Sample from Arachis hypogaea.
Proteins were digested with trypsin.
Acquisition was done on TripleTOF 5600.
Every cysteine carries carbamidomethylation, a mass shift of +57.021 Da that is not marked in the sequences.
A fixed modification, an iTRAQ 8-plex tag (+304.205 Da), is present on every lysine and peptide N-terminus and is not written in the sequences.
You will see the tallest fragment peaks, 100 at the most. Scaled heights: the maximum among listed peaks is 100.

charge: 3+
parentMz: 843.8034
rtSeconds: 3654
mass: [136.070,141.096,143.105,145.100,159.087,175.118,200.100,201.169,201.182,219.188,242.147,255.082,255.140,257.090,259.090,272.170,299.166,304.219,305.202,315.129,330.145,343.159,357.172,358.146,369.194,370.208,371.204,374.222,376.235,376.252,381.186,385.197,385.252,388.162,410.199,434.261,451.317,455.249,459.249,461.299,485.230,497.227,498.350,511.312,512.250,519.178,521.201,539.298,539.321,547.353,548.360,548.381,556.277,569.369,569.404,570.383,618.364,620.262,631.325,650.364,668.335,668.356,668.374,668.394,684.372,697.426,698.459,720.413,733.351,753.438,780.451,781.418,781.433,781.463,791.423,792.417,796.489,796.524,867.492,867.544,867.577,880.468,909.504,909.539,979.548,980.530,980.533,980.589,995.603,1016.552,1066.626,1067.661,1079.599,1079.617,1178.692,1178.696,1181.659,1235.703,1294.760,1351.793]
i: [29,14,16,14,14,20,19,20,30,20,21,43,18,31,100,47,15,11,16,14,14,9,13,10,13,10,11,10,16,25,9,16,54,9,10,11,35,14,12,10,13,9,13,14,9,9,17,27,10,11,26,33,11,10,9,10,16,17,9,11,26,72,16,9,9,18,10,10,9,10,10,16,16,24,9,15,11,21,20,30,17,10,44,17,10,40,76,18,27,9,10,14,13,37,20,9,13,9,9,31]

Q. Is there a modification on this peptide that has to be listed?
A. The answer is no.

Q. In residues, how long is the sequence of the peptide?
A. It contains 21 residues.

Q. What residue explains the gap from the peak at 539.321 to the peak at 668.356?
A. Gap of 129.035 observed, consistent with residue mass 129.043 for glutamate (E).

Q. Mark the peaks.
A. b6 (980.533); b3 (668.356); y3 (385.252); y2 (272.170); b5 (909.504); y13 (1351.793); y8 (867.544); y9 (995.603); b1 (376.252); y1 (175.118); b8 (1178.692); y6 (697.426); b4 (781.433); a2 (511.312); internal DAQ (315.129); b7 (1079.599); y11 (1181.659); y7 (796.489); b2 (539.321); y10 (1066.626); a4 (753.438); internal AQAV (370.208); y5 (569.369); y12 (1294.760); b9 (1235.703)

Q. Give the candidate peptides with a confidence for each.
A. AYELQAVVGLDAQAVQAILPR
Match probability: 0.99
Alternative assignments: -